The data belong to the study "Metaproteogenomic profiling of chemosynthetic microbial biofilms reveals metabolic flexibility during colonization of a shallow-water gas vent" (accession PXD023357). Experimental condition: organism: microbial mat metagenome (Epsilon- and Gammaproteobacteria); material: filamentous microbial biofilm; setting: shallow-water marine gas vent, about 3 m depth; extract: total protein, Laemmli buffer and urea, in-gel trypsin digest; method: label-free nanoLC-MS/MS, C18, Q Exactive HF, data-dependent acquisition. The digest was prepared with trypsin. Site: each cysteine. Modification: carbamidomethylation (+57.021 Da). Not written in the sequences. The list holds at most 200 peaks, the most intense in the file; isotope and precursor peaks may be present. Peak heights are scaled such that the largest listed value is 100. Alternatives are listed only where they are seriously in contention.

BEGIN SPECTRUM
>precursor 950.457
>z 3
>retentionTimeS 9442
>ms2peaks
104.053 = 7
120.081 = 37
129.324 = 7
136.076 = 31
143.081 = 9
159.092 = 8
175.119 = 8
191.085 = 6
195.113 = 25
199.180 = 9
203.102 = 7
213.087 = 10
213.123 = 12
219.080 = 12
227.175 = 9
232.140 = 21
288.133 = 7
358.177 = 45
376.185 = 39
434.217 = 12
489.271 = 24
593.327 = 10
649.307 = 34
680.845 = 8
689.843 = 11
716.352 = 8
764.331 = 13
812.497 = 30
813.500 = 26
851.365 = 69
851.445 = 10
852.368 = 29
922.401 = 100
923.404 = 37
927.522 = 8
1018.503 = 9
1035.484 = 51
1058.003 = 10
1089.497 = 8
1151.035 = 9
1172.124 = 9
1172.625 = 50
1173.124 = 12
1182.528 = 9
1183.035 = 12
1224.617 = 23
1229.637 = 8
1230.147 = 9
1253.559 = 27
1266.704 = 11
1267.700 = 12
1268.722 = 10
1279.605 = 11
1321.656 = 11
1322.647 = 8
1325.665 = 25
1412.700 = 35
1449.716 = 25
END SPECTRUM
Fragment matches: 175.119 [y1]; 232.140 [y2]; 434.217 [y4]; 649.307 [y6]; 764.331 [y7]; 851.365 [y8]; 922.401 [y9]; 1035.484 [y10]; 1253.559 [y12]; 1321.656 [b12]; 689.843 [b13^2]; 1449.716 [b14]; 213.087 [b2-18]; 680.845 [b13-18^2]; 716.352 [b14-18^2]; 203.102 [a2]; 143.081 [AA internal]; 191.085 [SM-28 internal]; 199.180 [IL-28 internal]; 219.080 [SM internal]; 227.175 [IL internal]; 104.053 [M immonium]; 120.081 [F immonium]; 852.368 [y8 13C]; 923.404 [y9 13C]
Hits:
1. ETIAAEDILHDLGAFSMIASDSQAMGR (near certain)
Modifications: none; Formula: C120H193N33O43S2; Calculated mass: 2848.3371 Da; Share of listed intensity explained: 50%; Bond coverage: 12 of 26; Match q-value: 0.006; Measured neutral mass: 2848.349 Da